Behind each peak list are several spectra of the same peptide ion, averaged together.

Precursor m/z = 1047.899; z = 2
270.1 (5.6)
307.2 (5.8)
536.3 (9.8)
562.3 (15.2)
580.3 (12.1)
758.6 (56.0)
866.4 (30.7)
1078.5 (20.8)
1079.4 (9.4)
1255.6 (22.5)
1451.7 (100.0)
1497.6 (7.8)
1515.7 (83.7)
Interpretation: SEEAYPYLM(ox)EEGDC(cam)DDR (low, 60%)
Peak identities:
270.1 (5.6) <unassigned>
307.2 (5.8) <unassigned>
536.3 (9.8) <unassigned>
562.3 (15.2) <b5-H2O>
580.3 (12.1) <b5>
758.6 (56.0) <y12 2+>
866.4 (30.7) <y7>
1078.5 (20.8) <unassigned>
1079.4 (9.4) <unassigned>
1255.6 (22.5) <y10>
1451.7 (100.0) <unassigned>
1497.6 (7.8) <y12-H2O>
1515.7 (83.7) <y12>

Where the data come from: Sample: Zea mays. Ion dissociation was performed by HCD. Expect fragment mass errors of up to 0.5 m/z.